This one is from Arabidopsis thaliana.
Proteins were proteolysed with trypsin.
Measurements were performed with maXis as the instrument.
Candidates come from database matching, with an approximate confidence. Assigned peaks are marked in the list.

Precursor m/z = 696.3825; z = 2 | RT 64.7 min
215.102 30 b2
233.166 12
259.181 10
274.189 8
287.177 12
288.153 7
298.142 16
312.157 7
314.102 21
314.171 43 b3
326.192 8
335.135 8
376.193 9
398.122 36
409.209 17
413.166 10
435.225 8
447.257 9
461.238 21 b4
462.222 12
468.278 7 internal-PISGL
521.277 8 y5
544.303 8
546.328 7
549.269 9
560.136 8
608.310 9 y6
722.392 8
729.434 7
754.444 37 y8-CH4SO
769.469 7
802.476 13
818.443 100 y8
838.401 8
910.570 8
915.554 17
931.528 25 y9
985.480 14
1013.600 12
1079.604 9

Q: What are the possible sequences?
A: DVVFLPISGLM[Oxidation]GK [99%]

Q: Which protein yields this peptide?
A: T10O22.4 (Q9LM39), residues 320 to 332; the same sequence is also encoded elsewhere (other genes: 4).